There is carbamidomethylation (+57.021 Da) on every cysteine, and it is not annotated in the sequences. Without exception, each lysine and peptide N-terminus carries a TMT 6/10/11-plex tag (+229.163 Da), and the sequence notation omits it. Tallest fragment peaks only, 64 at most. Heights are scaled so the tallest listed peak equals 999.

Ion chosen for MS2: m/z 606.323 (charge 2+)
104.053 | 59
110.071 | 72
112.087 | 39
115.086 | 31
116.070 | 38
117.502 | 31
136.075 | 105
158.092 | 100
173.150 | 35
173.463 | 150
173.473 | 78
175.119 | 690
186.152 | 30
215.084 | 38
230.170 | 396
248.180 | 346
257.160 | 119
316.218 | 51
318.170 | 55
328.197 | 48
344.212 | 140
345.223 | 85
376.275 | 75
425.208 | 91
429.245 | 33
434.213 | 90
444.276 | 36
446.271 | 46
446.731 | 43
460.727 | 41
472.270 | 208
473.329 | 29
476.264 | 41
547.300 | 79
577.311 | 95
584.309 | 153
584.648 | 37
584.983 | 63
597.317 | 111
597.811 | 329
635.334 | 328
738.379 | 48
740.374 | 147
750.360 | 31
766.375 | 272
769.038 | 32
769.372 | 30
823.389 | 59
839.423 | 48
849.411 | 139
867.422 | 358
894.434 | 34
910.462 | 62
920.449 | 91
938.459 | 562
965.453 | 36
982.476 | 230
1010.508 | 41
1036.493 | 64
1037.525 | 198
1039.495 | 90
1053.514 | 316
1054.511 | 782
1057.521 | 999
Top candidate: NQYMTAVR
How sure: high, 99%
Chemical formula: C49[13C]4H87N14[15N]O15S
Matched intensity: 53%
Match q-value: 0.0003
From protein: Tetratricopeptide repeat and J domain-containing co-chaperone DNJ1 (CTHT_0048310, G0SAZ2)
Organism: Chaetomium thermophilum
Precursor neutral mass: 1210.631 Da
Residues whose order the peaks leave open: none
Identified fragments:
104.053 | 59 immonium M
110.071 | 72 ?
112.087 | 39 immonium R-NH3
115.086 | 31 ?
116.070 | 38 ?
117.502 | 31 ?
136.075 | 105 immonium Y
158.092 | 100 y1-NH3
173.150 | 35 ?
173.463 | 150 ?
173.473 | 78 ?
175.119 | 690 y1
186.152 | 30 ?
215.084 | 38 ?
230.170 | 396 tag ion
248.180 | 346 ?
257.160 | 119 y2-NH3
316.218 | 51 a1
318.170 | 55 ?
328.197 | 48 y3-NH3
344.212 | 140 b1
345.223 | 85 y3
376.275 | 75 ?
425.208 | 91 ?
429.245 | 33 y4-NH3
434.213 | 90 ?
444.276 | 36 a2
446.271 | 46 y4
446.731 | 43 ?
460.727 | 41 ?
472.270 | 208 b2
473.329 | 29 ?
476.264 | 41 ?
547.300 | 79 ?
577.311 | 95 y5
584.309 | 153 ?
584.648 | 37 ?
584.983 | 63 ?
597.317 | 111 parent-H2O(2+)
597.811 | 329 parent-NH3(2+)
635.334 | 328 b3
738.379 | 48 a4
740.374 | 147 y6
750.360 | 31 ?
766.375 | 272 b4
769.038 | 32 ?
769.372 | 30 ?
823.389 | 59 ?
839.423 | 48 a5
849.411 | 139 b5-H2O
867.422 | 358 b5
894.434 | 34 ?
910.462 | 62 a6
920.449 | 91 b6-H2O
938.459 | 562 b6
965.453 | 36 ?
982.476 | 230 ?
1010.508 | 41 ?
1036.493 | 64 ?
1037.525 | 198 b7
1039.495 | 90 ?
1053.514 | 316 ?
1054.511 | 782 ?
1057.521 | 999 ?

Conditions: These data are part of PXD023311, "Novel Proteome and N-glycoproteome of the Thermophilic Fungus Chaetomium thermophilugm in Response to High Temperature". Species: Thermochaetoides thermophila. Sample conditions: strain: CGMCC 3.17990; material: mycelium; medium: CCM medium; time: 3 days growth; temperature: 30, 50 and 55 °C mixed in one TMT set; fraction: 17. The sample was digested using trypsin. Data were collected with HCD fragmentation on Q Exactive Plus.